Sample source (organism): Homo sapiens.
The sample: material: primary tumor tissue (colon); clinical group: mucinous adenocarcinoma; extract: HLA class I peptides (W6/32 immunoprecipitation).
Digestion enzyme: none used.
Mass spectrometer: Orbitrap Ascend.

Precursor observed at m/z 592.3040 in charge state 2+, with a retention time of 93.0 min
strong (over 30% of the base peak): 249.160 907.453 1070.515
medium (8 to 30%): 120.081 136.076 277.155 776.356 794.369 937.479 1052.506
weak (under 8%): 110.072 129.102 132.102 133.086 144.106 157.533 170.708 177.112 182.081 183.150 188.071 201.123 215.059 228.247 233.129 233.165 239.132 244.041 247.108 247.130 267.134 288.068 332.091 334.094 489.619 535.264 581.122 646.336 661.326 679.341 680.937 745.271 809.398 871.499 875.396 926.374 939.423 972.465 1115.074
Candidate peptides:
#1 IYIDRFEDL: 99%
PTMs: none | Formula: C55H82N12O17 | Calculated mass: 1182.5921 Da | Mass error: +1.1 ppm | Intensity explained: 73% | Cleavages seen: 6 of 8 | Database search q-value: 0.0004 | Taxon: Homo sapiens
Peak identities:
907.453  y7
1070.515  y8
249.160  a2
794.369  y6
136.076  imm. Y
776.356  y6-H2O
937.479  b7
277.155  b2
120.081  imm. F
1052.506  b8
679.341  y5
661.326  y5-H2O
247.130  y2
132.102  y1